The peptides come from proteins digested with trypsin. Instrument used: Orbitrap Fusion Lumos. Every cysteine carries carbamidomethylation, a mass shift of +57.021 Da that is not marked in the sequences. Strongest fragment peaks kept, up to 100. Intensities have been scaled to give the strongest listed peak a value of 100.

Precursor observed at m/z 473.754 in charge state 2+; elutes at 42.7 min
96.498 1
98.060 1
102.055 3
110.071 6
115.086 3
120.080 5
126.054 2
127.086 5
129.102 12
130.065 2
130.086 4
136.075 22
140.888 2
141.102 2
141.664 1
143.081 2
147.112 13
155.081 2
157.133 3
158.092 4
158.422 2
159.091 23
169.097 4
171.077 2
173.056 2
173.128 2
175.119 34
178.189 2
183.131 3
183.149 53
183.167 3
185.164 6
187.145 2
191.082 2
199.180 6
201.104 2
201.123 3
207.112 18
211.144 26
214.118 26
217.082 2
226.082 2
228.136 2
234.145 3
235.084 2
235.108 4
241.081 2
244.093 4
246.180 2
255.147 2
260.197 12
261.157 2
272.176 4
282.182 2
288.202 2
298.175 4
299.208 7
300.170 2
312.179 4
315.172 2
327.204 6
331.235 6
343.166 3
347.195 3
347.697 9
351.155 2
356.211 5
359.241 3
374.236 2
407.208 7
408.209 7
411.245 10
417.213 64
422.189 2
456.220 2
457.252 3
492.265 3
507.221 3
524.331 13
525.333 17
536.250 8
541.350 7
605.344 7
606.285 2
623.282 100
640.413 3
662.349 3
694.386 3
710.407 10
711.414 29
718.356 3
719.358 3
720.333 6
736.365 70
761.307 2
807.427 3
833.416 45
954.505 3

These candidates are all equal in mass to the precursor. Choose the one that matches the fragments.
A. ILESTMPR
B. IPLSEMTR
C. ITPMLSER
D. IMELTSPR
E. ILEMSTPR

Best fit: B

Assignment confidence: 99%
Ion assignments: 175.119 [y1]; 407.208 [y3]; 536.250 [y4]; 623.282 [y5]; 736.365 [y6]; 833.416 [y7]; 417.213 [y7^2]; 211.144 [b2]; 158.092 [y1-NH3]; 718.356 [y6-H2O]; 408.209 [y7-H2O^2]; 183.149 [a2]; 173.128 [internal LS-CO]; 201.123 [internal LS]; 217.082 [internal SE]; 298.175 [internal PLS]; 102.055 [imm(E)]